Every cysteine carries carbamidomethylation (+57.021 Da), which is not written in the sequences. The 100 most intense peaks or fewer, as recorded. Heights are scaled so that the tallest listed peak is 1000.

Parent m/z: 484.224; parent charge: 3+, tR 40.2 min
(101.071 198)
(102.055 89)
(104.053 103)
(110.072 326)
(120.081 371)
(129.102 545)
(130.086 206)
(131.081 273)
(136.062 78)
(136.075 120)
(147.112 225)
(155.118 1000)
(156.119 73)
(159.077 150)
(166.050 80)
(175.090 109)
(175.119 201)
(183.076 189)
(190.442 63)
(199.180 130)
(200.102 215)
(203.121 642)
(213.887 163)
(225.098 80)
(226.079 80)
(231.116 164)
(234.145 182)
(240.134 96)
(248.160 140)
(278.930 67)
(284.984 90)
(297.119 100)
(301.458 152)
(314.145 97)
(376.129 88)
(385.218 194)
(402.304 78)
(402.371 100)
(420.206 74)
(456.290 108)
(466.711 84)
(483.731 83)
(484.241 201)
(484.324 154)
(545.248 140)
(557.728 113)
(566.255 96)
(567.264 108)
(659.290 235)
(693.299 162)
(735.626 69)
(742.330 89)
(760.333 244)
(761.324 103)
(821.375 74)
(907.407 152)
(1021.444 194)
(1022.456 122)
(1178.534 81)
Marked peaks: 101.07 -> immonium Q; 104.05 -> immonium M; 110.07 -> immonium H; 120.08 -> immonium F; 129.10 -> y_1-18; 130.09 -> y_1-17; 147.11 -> y_1; 203.12 -> a_2; 231.12 -> b_2; 248.16 -> y_2; 314.15 -> int. AQN; 376.13 -> int. TNC; 385.22 -> y_3; 545.25 -> y_4; 566.26 -> y_9-18^2; 659.29 -> y_5; 742.33 -> y_6-18; 760.33 -> y_6; 907.41 -> y_7; 1021.44 -> y_8; 1022.46 -> y_8 isotope
Sequences that fit:
1) VMAQNFTNCHTK	99%
Modified residues: only the fixed ones; Molecular formula: C60H95N19O19S2; Calculated mass: 1449.6493 Da; Bond coverage: 9 of 11; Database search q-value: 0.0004

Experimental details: The sample analysed here came from Sus scrofa domesticus. Digestion: trypsin. Fragment spectra were generated by HCD and measured on Q Exactive HF.